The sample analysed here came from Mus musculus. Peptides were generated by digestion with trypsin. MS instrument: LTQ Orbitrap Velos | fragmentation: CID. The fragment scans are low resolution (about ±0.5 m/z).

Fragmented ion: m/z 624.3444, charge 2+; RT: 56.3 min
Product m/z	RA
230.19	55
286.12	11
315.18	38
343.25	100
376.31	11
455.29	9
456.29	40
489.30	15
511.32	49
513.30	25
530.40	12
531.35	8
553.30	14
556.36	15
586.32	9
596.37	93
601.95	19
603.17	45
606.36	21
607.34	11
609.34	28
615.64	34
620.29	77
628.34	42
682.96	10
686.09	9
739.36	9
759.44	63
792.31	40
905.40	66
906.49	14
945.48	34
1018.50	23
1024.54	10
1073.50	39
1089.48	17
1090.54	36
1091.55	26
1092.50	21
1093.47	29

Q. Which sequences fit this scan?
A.
1) (tmt)-LLGDMWQR, near certain

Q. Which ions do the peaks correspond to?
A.
- b1, 343.25
- y4, 620.29
- y7, 905.40
- b5, 759.44
- b4, 628.34
- y6, 792.31
- b2, 456.29
- b7, 1073.50
- a1, 315.18
- precursor-H2O++, 615.64
- b6, 945.48
- b3, 513.30
- y3, 489.30
- y7 M+1, 906.49
- y2-NH3, 286.12